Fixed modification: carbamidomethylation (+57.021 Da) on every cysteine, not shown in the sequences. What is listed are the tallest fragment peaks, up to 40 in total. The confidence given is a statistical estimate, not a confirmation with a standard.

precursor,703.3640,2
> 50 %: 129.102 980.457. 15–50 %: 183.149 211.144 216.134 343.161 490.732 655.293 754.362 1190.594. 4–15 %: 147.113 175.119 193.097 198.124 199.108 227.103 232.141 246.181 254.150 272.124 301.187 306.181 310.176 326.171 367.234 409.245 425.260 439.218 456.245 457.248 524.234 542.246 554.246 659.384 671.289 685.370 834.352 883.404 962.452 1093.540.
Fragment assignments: {"y1 +K": 147.113, "y2 +Y": 310.176, "y3 +E": 439.218, "y4 +D": 554.246, "y5 +T": 655.293, "y6 +V": 754.362, "y7 +E": 883.404, "y8 +P": 980.457, "y8^2+": 490.732, "y9 +L": 1093.540, "y10 +P": 1190.594, "b2 +SK": 216.134, "y1-H2O": 129.102, "y8-H2O": 962.452, "b2-H2O": 198.124, "b2-NH3": 199.108, "b4-NH3": 409.245, "internal PL-CO": 183.149, "internal PL": 211.144, "internal PE": 227.103, "internal PEV": 326.171, "internal PEVTD": 542.246, "internal PEVTDE": 671.289}
Proposed peptide: SKPLPEVTDEYK
Match confidence: firm
Mods: none
Chemical formula: C63H100N14O22
Calculated monoisotopic mass: 1404.7137 Da
Precursor mass error: -0.2 ppm
Intensity explained: 76%
Bond coverage: 10 of 11
From protein: Lupus La protein (SSB, P05455)
Position in protein: 94-105
Species: Homo sapiens
Order not shown by the fragments: S1-K2

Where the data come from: The analysed material came from Homo sapiens. Sample details: clinical group: histologically normal; time: fetal; material: placenta; extract: basic reversed-phase peptide fractionation; method: basic reversed-phase fractionation, LTQ Orbitrap Elite; fraction: 12. Peptide fragmentation: HCD.